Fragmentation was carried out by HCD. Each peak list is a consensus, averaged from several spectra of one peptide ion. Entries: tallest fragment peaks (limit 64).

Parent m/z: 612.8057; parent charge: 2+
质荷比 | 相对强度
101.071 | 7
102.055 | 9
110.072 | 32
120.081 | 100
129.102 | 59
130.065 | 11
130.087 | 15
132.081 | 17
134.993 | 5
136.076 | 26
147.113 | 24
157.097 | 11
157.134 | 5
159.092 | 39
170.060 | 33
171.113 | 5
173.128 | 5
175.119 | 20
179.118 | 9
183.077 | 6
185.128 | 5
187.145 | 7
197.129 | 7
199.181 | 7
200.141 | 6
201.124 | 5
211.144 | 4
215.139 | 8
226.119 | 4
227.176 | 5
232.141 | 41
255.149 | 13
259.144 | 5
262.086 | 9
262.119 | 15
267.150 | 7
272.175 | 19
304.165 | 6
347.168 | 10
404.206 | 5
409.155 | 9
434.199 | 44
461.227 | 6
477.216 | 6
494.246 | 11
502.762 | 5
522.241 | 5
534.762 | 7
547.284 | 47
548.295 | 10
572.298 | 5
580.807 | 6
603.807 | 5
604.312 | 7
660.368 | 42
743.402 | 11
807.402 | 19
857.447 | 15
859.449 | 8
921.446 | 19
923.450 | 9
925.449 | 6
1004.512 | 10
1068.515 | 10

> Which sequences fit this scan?
GVFNM(ox)LLSDGR (99%)

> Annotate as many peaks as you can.
y1: 175.119
y2: 232.141
y3: 347.168
y4: 434.199
y5: 547.284
y6: 660.368
y7: 807.402
y7^2: 404.206
y8: 921.446
y8^2: 461.227
y9: 1068.515
y9^2: 534.762
b2: 157.097
b3: 304.165
y7-CH4SO: 743.402
y8-CH4SO: 857.447
y9-CH4SO: 1004.512
y9-CH4SO^2: 502.762
a2: 129.102
p-CH4SO^2: 580.807
p-H2O^2: 603.807
int LS-CO: 173.128
int LL-CO: 199.181
int LS: 201.124
int LL: 227.176
int NM(ox): 262.086
int FN: 262.119
int FNM(ox): 409.155
int FNM(ox)L: 522.241
immonium F: 120.081
y5+i: 548.295
p-H2O^2+i: 604.312